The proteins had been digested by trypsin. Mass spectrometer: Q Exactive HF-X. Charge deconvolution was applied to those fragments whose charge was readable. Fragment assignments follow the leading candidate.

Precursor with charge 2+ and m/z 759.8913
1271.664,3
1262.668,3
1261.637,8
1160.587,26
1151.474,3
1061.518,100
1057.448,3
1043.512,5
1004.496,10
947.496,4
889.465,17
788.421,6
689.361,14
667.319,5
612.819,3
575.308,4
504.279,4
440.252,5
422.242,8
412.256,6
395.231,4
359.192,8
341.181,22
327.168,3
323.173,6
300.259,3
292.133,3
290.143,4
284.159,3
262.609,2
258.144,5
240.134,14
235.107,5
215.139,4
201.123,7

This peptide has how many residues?
It has 15 residues.

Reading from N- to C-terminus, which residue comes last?
R, that is, arginine.

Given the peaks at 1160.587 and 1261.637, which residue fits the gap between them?
The two peaks differ by 101.050; this matches threonine (T), residue mass 101.048.

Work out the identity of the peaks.
- y2, 290.143
- y4, 504.279
- y5, 575.308
- y6, 689.361
- y7, 788.421
- y8, 889.465
- y9, 1004.496
- y10, 1061.518
- y11, 1160.587
- y12, 1261.637
- b3, 258.144
- b4, 359.192
- y10-H2O, 1043.512
- b3-H2O, 240.134
- b4-H2O, 341.181
- b5-H2O, 440.252
- internal SL, 201.123
- internal LT, 215.139

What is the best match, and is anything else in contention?
#1 GSLTVGDTVNATIDR: 0.99

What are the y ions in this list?
y2, y4, y5, y6, y7, y8, y9, y10, y11 and y12.

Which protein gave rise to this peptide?
Alanine--tRNA ligase (alaS, B1XP68, Picosynechococcus sp.), residues 538 to 552.

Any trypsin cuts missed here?
No missed sites.